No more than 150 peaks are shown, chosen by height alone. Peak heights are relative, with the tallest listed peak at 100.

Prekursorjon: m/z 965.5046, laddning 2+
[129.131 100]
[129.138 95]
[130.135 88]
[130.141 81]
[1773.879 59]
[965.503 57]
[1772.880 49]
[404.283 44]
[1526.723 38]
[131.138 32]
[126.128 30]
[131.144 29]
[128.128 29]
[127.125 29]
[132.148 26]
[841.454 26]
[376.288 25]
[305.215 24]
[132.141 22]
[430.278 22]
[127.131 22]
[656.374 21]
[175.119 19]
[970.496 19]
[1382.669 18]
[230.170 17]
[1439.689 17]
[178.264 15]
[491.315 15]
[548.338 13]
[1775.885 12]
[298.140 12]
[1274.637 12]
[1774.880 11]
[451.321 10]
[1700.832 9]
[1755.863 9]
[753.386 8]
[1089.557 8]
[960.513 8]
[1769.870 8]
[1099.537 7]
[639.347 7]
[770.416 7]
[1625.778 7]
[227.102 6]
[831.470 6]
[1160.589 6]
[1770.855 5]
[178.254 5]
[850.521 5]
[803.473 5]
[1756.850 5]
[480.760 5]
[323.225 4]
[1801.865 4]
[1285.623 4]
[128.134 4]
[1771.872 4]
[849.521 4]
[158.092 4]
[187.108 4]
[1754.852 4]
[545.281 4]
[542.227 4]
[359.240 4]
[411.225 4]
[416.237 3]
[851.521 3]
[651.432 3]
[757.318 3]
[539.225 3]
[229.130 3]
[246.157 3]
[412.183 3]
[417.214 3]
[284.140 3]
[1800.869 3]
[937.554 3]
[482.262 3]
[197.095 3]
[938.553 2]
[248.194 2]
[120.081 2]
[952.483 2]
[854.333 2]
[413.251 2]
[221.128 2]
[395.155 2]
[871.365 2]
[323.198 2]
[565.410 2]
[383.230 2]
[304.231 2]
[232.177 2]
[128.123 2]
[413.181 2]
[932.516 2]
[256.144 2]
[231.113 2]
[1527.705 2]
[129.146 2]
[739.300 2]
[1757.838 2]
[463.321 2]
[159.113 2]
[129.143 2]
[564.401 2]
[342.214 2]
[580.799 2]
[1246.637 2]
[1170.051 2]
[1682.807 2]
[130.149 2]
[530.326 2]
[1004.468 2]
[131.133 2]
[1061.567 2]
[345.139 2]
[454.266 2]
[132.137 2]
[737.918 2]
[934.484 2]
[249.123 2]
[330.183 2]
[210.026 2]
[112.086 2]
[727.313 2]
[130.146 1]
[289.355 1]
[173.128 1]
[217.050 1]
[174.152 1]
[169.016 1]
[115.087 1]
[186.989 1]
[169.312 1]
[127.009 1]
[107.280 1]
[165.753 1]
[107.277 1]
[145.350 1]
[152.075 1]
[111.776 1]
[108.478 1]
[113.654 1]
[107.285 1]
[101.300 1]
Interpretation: (+304.21)-VSGPWEEANPEALAR
Posterior probability: 99%
Alternative assignments: none found
Mods: a TMTpro tag on the N-terminus | Formula: C79[13C]7H133N21[15N]2O27 | Calculated monoisotopic mass: 1928.9917 Da | Precursor error: +1.5 ppm | Organism: Mus musculus | Stretches of unproven order: P10-E11
Marked peaks: [(129.131, "reporter ion"), (129.138, "reporter ion"), (130.135, "reporter ion"), (130.141, "reporter ion"), (965.503, "precursor++"), (404.283, "b1"), (1526.723, "y14"), (131.138, "reporter ion"), (126.128, "reporter ion"), (131.144, "reporter ion"), (128.128, "reporter ion"), (127.125, "reporter ion"), (132.148, "reporter ion"), (841.454, "y8"), (376.288, "a1"), (305.215, "intact tag"), (132.141, "reporter ion"), (430.278, "y4"), (127.131, "reporter ion"), (656.374, "y6"), (175.119, "y1"), (970.496, "y9"), (1382.669, "y12"), (1439.689, "y13"), (491.315, "b2"), (548.338, "b3"), (298.140, "internal PEA"), (1274.637, "b9"), (753.386, "y7-NH3"), (1089.557, "b7"), (960.513, "b6"), (1099.537, "y10"), (639.347, "y6-NH3"), (770.416, "y7"), (227.102, "internal PE"), (831.470, "b5"), (1160.589, "b8"), (803.473, "a5"), (1285.623, "y11"), (128.134, "reporter ion"), (158.092, "y1-NH3"), (542.227, "internal PWEE"), (359.240, "y3"), (411.225, "internal PEAL"), (229.130, "y2-NH3"), (246.157, "y2"), (412.183, "internal EANP"), (284.140, "internal PW"), (482.262, "internal PEALA"), (952.483, "y9-H2O"), (413.251, "y4-NH3"), (128.123, "reporter ion"), (413.181, "internal PWE"), (932.516, "a6"), (256.144, "internal PW-CO"), (129.146, "reporter ion"), (463.321, "a2"), (129.143, "reporter ion"), (342.214, "y3-NH3"), (1246.637, "a9"), (530.326, "b3-H2O"), (131.133, "reporter ion"), (1061.567, "a7"), (132.137, "reporter ion"), (112.086, "R-NH3 immonium"), (130.146, "reporter ion")]

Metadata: The specimen is from Mus musculus. Heart tissue was minced, homogenized and lysed in 9 M urea, 50 mM Tris pH 8 with phosphatase and protease inhibitors. LC-MS/MS was run on an Orbitrap Fusion Lumos. Conditions of this sample: material: heart. Cleavage enzyme: trypsin. Fragmentation by HCD; spectra measured on Orbitrap Fusion Lumos.